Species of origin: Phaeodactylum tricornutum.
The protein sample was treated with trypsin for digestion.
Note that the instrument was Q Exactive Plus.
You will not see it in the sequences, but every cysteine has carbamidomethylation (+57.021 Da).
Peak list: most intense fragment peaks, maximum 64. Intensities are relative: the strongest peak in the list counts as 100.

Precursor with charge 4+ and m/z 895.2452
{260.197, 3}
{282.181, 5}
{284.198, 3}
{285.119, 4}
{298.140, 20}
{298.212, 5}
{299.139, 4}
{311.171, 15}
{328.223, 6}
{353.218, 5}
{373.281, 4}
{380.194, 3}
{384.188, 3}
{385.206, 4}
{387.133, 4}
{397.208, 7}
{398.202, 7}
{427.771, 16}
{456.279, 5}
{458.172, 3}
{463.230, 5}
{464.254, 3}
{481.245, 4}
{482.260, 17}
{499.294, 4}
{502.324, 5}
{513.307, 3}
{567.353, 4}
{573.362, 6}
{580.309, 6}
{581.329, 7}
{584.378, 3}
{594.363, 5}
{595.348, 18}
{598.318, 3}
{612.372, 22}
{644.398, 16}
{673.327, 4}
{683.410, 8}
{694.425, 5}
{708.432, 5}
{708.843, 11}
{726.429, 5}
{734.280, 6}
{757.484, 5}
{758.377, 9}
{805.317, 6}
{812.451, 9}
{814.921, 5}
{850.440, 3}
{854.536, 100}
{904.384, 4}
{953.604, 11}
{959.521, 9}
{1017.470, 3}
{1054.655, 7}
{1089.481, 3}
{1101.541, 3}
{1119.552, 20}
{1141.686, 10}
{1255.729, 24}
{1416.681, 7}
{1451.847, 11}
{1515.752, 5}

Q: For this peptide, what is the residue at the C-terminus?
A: The residue is lysine (K).

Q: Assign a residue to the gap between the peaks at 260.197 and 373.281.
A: The observed gap, 113.084, agrees with the residue mass of leucine or isoleucine (L/I), 113.084.

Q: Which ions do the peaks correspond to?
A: 260.197 y2 +LK, 373.281 y3 +I, 502.324 y4 +E, 573.362 y5 +A, 644.398 y6 +A, 757.484 y7 +I, 854.536 y8 +P, 427.771 y8(2+), 953.604 y9 +V, 1054.655 y10 +T, 1141.686 y11 +S, 1255.729 y12 +N, 1451.847 y14 +PV, 726.429 y14(2+), 328.223 b3 +TLI, 456.279 b4 +Q, 513.307 b5 +G, 612.372 b6 +V, 683.410 b7 +A, 812.451 b8 +E, 959.521 b9 +F, 1119.552 b10 +C, 1416.681 b13 +PEA, 1515.752 b14 +V, 594.363 b6-H2O, 595.348 b6-NH3, 1101.541 b10-H2O, 584.378 a6, 282.181 internal PIA, 284.198 internal AVI, 298.140 internal PEA, 298.212 internal IAI, 311.171 internal NPV, 353.218 internal PIAA, 385.206 internal STVP, 387.133 internal CPE, 397.208 internal PEAV, 398.202 internal SNPV, 458.172 internal CPEA, 482.260 internal PIAAE, 581.329 internal PEAVIA, 598.318 internal PVNSTV

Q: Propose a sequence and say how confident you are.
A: TLIQGVAEFCPEAVIAIISNPVNSTVPIAAEILK (99%)

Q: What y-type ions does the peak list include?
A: y2, y3, y4, y5, y6, y7, y8, y9, y10, y11, y12 and y14.

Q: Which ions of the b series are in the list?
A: b3, b4, b5, b6, b7, b8, b9, b10, b13 and b14.